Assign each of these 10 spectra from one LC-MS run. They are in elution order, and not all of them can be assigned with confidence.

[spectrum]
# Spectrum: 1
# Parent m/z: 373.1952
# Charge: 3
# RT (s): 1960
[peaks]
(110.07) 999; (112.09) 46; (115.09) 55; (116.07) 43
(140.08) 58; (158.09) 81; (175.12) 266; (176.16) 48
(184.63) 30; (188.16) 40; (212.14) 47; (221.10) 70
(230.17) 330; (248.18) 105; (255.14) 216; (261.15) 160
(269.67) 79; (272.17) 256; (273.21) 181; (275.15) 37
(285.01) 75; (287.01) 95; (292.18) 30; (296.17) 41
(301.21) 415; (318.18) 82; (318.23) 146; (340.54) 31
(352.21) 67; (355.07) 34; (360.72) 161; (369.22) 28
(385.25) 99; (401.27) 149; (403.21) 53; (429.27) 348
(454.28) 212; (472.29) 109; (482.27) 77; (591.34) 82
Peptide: [+229.1629]-AQHS[+79.9663]LPR
P(correct): 0.99
PTMs: a TMT 6/10/11-plex tag on the N-terminus and phosphorylation on S4
Elemental formula: C42[13C]4H78N14[15N]O15P
Mass error: -0.6 ppm
Bonds covered: 5 of 6
Source protein: Dual specificity testis-specific protein kinase 1 (TESK1, Q15569)
Protein's organism: Homo sapiens
Peak assignments: H immonium at 110.07 | R-NH3 immonium at 112.09 | y1-NH3 at 158.09 | y1 at 175.12 | cleaved tag at 230.17 | y2-NH3 at 255.14 | y2 at 272.17 | a1 at 273.21 | b3-NH3²⁺ at 275.15 | y5-H3PO4²⁺ at 296.17 | b1 at 301.21 | b4-H3PO4²⁺ at 318.18 | precursor-H3PO4³⁺ at 340.54 | y3 at 385.25 | a2 at 401.27 | b2 at 429.27 | y4-H3PO4 at 454.28 | y5-H3PO4 at 591.34

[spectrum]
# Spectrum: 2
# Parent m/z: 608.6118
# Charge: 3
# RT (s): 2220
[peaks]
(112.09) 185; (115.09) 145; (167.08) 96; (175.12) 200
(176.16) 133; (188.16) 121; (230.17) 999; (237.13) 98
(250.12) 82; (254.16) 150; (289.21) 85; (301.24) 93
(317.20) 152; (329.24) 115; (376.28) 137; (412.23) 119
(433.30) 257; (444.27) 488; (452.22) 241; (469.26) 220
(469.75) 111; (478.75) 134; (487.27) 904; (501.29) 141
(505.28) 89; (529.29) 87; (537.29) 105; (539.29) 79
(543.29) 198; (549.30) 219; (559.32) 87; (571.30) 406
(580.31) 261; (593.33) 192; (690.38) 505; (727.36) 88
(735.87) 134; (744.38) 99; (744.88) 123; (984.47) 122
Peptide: [+229.1629]-SST[+79.9663]PRES[+79.9663]PC[+57.0215]GK[+229.1629]
P(correct): 0.95
PTMs: a TMT 6/10/11-plex tag on the N-terminus, phosphorylation on T3, phosphorylation on S7, carbamidomethylation on C9 and a TMT 6/10/11-plex tag on K11
Elemental formula: C63[13C]8H122N18[15N]2O29P2S
Mass error: +2.4 ppm
Bonds covered: 5 of 10
Peak assignments: R-NH3 immonium at 112.09 | cleaved tag at 230.17 | a1 at 289.21 | b1 at 317.20 | y1 at 376.28 | y2 at 433.30 | b3-H3PO4 at 487.27 | y8-H3PO4²⁺ at 571.30 | y3 at 593.33 | y4 at 690.38

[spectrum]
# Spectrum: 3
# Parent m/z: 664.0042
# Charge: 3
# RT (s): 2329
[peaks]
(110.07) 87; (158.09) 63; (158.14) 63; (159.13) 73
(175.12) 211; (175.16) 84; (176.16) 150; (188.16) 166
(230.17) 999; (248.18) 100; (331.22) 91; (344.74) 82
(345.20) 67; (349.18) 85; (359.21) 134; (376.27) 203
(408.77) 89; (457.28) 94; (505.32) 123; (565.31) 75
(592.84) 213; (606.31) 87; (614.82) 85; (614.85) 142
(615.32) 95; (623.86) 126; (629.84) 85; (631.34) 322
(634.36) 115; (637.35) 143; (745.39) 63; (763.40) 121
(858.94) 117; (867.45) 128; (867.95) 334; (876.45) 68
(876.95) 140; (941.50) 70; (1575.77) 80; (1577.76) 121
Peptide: [+229.1629]-EK[+229.1629]QS[+79.9663]SEEEEK[+229.1629]
P(correct): 0.95
PTMs: a TMT 6/10/11-plex tag on the N-terminus, a TMT 6/10/11-plex tag on K2, phosphorylation on S4 and a TMT 6/10/11-plex tag on K10
Elemental formula: C72[13C]12H140N16[15N]3O33P
Mass error: -0.2 ppm
Bonds covered: 5 of 9
Source protein: Zinc transporter SLC39A7 (SLC39A7, Q92504)
Protein's organism: Homo sapiens
Peak assignments: cleaved tag at 230.17 | a1 at 331.22 | b1 at 359.21 | y1 at 376.27 | b4-H3PO4²⁺ at 457.28 | y2 at 505.32 | b6-H3PO4²⁺ at 565.31 | b7-H3PO4²⁺ at 629.84 | precursor-H3PO4³⁺ at 631.34 | y3 at 634.36 | y4-H2O at 745.39 | y4 at 763.40

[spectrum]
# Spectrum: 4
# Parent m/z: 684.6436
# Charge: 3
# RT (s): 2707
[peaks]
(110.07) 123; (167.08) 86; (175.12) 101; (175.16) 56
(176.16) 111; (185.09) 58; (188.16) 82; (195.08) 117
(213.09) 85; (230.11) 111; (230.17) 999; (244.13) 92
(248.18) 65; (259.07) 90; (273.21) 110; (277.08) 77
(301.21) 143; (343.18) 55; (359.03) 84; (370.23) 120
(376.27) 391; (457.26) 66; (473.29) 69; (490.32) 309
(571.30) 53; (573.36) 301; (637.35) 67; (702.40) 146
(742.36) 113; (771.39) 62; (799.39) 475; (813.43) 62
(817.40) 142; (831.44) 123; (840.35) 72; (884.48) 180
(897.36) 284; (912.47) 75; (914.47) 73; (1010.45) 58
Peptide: [+229.1629]-AS[+79.9663]SGGGGGGLM[+15.9949]EEM[+15.9949]NK[+229.1629]
P(correct): 0.80
Other candidates: [+229.1629]-ASS[+79.9663]GGGGGGLM[+15.9949]EEM[+15.9949]NK[+229.1629] (prob. 0.20)
Source protein: Ena/VASP-like protein (EVL, Q9UI08)
Protein's organism: Homo sapiens
Peak assignments (top candidate): cleaved tag at 230.17 | internal M[+15.9949]E-H2O at 259.07 | a1 at 273.21 | internal M[+15.9949]E at 277.08 | b1 at 301.21 | b2-H3PO4 at 370.23 | y1 at 376.27 | b3-H3PO4 at 457.26 | y2-NH3 at 473.29 | y2 at 490.32 | b5-H3PO4 at 571.30 | y3-CH4SO at 573.36 | y3 at 637.35 | y4-CH4SO at 702.40 | b8-H3PO4 at 742.36 | b9-H3PO4 at 799.39 | y5-CH4SO at 831.44 | b8 at 840.35 | b9 at 897.36 | b10-H3PO4 at 912.47 | b10 at 1010.45

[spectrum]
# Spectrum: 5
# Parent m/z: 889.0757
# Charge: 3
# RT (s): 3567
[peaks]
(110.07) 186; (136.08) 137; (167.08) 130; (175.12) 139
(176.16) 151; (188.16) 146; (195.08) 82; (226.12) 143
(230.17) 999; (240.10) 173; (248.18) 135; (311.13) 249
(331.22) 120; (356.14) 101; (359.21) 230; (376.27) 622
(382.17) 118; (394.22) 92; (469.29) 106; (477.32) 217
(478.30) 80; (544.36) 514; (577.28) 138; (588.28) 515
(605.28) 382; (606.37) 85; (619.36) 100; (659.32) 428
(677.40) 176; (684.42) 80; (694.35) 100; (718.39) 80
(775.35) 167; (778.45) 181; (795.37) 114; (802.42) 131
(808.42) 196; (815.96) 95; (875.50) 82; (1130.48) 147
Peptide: [+229.1629]-EMDM[+15.9949]S[+79.9663]PEEVVASPRAS[+79.9663]PAK[+229.1629]
P(correct): 0.55
Other candidates: [+229.1629]-EMDM[+15.9949]S[+79.9663]PEEVVAS[+79.9663]PRASPAK[+229.1629] (prob. 0.20); [+229.1629]-EMDM[+15.9949]SPEEVVAS[+79.9663]PRAS[+79.9663]PAK[+229.1629] (prob. 0.15)
Source protein: E3 ubiquitin-protein ligase TRIM32 (TRIM32, Q13049)
Protein's organism: Homo sapiens
Peak assignments (top candidate): cleaved tag at 230.17 | a1 at 331.22 | internal PEE at 356.14 | b1 at 359.21 | y1 at 376.27 | y7-H3PO4²⁺ at 469.29 | y3 at 544.36 | a3 at 577.28 | b3 at 605.28 | y5-H3PO4 at 684.42 | y4-NH3 at 694.35

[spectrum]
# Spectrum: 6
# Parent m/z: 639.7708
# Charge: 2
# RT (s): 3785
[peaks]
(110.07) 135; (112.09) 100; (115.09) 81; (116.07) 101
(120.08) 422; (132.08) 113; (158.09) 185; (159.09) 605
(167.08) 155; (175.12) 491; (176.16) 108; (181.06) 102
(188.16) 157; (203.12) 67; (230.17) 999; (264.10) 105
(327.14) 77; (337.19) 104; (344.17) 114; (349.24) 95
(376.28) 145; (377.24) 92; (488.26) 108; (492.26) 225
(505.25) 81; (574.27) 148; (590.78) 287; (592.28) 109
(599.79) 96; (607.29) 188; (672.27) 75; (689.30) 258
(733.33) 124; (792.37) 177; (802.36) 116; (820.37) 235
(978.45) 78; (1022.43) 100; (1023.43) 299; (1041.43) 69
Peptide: [+229.1629]-FDDS[+79.9663]GSWR
P(correct): 0.95
PTMs: a TMT 6/10/11-plex tag on the N-terminus and phosphorylation on S4
Elemental formula: C50[13C]4H77N13[15N]O20P
Mass error: -0.8 ppm
Bonds covered: 5 of 7
Source protein: Dystonin (DST, Q03001)
Protein's organism: Homo sapiens
Peak assignments: R-NH3 immonium at 112.09 | F immonium at 120.08 | y1-NH3 at 158.09 | W immonium at 159.09 | y1 at 175.12 | cleaved tag at 230.17 | y2-NH3 at 344.17 | a1 at 349.24 | b1 at 377.24 | b2 at 492.26 | y4 at 505.25 | y5-H3PO4 at 574.27 | precursor-H3PO4²⁺ at 590.78 | b3 at 607.29 | y6-H3PO4 at 689.30 | b5-H3PO4 at 733.33 | b6-H3PO4 at 820.37

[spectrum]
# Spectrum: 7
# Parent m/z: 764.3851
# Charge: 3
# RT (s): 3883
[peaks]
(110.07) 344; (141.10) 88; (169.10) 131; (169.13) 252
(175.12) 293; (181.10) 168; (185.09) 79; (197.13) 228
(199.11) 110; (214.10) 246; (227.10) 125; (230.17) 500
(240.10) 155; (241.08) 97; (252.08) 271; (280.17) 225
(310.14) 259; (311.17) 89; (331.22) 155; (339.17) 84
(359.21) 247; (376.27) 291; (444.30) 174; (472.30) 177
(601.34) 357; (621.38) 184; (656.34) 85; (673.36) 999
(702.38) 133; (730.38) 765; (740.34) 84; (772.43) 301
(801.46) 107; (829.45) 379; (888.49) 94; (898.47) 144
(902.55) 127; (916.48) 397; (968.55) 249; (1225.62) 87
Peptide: [+229.1629]-ELEEVSPET[+79.9663]PVVPATTQR
P(correct): 0.98
PTMs: a TMT 6/10/11-plex tag on the N-terminus and phosphorylation on T9
Elemental formula: C93[13C]4H161N23[15N]O37P
Mass error: +1.7 ppm
Bonds covered: 10 of 17
Source protein: Plectin (PLEC, Q15149)
Protein's organism: Homo sapiens
Peak assignments: internal PA-CO at 141.10 | internal PA at 169.10 | internal PV-CO at 169.13 | y1 at 175.12 | internal SP at 185.09 | internal PV at 197.13 | internal PE-CO at 199.11 | internal PE at 227.10 | cleaved tag at 230.17 | a1 at 331.22 | b1 at 359.21 | a2 at 444.30 | b2 at 472.30 | b3 at 601.34 | y6-NH3 at 656.34 | y6 at 673.36 | a4 at 702.38 | b4 at 730.38 | y7 at 772.43 | a5 at 801.46 | b5 at 829.45 | a6 at 888.49 | b6-H2O at 898.47 | b6 at 916.48 | y9 at 968.55 | b9-H3PO4 at 1225.62

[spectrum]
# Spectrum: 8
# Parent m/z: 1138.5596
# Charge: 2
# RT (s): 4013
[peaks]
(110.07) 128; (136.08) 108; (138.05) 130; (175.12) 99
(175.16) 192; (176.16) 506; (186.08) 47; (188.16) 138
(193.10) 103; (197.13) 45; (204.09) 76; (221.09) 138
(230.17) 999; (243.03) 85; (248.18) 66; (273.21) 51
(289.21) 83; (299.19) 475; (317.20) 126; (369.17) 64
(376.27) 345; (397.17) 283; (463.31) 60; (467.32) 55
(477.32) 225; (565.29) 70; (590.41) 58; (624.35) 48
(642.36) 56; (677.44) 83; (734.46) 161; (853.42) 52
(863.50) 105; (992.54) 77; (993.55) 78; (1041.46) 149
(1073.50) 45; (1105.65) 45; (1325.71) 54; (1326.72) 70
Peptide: [+229.1629]-S[+79.9663]PVENDGYIEEGSITK[+229.1629]
P(correct): 0.99
PTMs: a TMT 6/10/11-plex tag on the N-terminus, phosphorylation on S1 and a TMT 6/10/11-plex tag on K16
Elemental formula: C90[13C]8H157N20[15N]2O37P
Mass error: +0.9 ppm
Bonds covered: 9 of 15
Source protein: Sex comb on midleg-like protein 1 (SCML1, Q9UN30)
Protein's organism: Homo sapiens
Peak assignments: Y immonium at 136.08 | cleaved tag at 230.17 | a1 at 369.17 | y1 at 376.27 | b1 at 397.17 | y2 at 477.32 | a3 at 565.29 | y3 at 590.41 | b4-H3PO4 at 624.35 | y4 at 677.44 | y5 at 734.46 | b6-H3PO4 at 853.42 | y6 at 863.50 | y7 at 992.54 | y10 at 1325.71 | y10 M+1 at 1326.72

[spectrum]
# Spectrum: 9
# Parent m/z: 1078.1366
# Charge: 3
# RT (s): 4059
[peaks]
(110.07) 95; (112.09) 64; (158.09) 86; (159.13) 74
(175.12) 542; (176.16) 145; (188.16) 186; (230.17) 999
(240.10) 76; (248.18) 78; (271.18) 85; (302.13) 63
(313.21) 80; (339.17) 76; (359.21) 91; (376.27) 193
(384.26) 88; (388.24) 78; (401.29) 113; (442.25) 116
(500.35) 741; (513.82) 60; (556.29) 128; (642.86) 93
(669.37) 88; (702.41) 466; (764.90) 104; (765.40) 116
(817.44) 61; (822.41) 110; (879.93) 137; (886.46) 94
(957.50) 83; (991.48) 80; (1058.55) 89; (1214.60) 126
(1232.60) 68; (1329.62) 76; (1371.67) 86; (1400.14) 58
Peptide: [+229.1629]-M[+15.9949]ENLK[+229.1629]EEEDDDS[+79.9663]STAS[+79.9663]DSDVLIR
P(correct): 0.45
Other candidates: [+229.1629]-M[+15.9949]ENLK[+229.1629]EEEDDDSS[+79.9663]TAS[+79.9663]DSDVLIR (prob. 0.40)
Source protein: Transmembrane protein 104 (TMEM104, Q8NE00)
Protein's organism: Homo sapiens
Peak assignments (top candidate): R-NH3 immonium at 112.09 | y1-NH3 at 158.09 | y1 at 175.12 | cleaved tag at 230.17 | y2-NH3 at 271.18 | internal SDV at 302.13 | y3-NH3 at 384.26 | y3 at 401.29 | b2-CH4SO at 442.25 | y4 at 500.35 | b3-CH4SO at 556.29 | b4-CH4SO at 669.37 | y6 at 702.41 | y7 at 817.44 | y8-H3PO4 at 886.46 | y9-H3PO4 at 957.50 | y10-H3PO4 at 1058.55

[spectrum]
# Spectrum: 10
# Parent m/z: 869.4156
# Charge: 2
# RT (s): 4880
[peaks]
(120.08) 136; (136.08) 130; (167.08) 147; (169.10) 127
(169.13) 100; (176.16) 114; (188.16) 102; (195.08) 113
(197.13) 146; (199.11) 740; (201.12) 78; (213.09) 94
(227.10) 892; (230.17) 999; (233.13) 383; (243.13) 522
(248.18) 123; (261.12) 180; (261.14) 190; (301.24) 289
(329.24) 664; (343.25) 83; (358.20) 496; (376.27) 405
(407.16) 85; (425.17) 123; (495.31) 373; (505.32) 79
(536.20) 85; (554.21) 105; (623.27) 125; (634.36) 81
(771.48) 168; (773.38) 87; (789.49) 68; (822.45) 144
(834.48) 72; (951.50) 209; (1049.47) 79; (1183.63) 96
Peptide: [+229.1629]-VPS[+79.9663]PTEEPYAPEL
P(correct): 0.98
PTMs: a TMT 6/10/11-plex tag on the N-terminus and phosphorylation on S3
Elemental formula: C73[13C]4H118N14[15N]O28P
Mass error: +3.1 ppm
Bonds covered: 4 of 12
Source protein: Molybdate-anion transporter (MFSD5, Q6N075)
Protein's organism: Homo sapiens
Peak assignments: Y immonium at 136.08 | cleaved tag at 230.17 | y2-H2O at 243.13 | y2 at 261.14 | a1 at 301.24 | b1 at 329.24 | y3 at 358.20 | b3-H3PO4 at 495.31 | b5-H2O at 773.38 | b6-H3PO4 at 822.45 | b7-H3PO4 at 951.50 | b7 at 1049.47

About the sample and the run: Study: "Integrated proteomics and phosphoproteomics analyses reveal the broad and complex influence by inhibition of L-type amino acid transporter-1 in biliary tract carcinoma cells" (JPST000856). Sample: Homo sapiens. Recorded for this sample: strain: KKU-100; material: biliary tract cancer cells; extract: IMAC phosphopeptide enrichment. Proteolytic enzyme: trypsin. Acquisition instrument: Q Exactive.